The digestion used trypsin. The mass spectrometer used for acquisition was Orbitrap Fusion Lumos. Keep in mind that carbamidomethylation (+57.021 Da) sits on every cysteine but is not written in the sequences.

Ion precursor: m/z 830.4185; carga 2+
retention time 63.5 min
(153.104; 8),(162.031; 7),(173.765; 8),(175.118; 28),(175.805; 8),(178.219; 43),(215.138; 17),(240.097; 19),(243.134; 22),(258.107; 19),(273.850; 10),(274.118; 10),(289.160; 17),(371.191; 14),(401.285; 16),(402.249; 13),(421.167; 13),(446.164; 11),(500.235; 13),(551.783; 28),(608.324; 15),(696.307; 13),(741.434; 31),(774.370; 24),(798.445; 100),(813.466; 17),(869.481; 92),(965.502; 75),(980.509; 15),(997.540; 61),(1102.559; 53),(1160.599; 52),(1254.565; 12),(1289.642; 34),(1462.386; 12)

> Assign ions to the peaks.
y1 (175.118), y2 (289.160), y3 (402.249), y7 (798.445), y8 (869.481), y9 (997.540), y10 (1160.599), y11 (1289.642), b2 (243.134), b3 (371.191), b4 (500.235), y9-17 (980.509), a2 (215.138), int(EQ-18) (240.097), int(EQ) (258.107), int(QEY) (421.167)

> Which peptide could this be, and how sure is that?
{"IEQEYQAGPLELNR": "99%"}

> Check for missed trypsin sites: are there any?
Zero.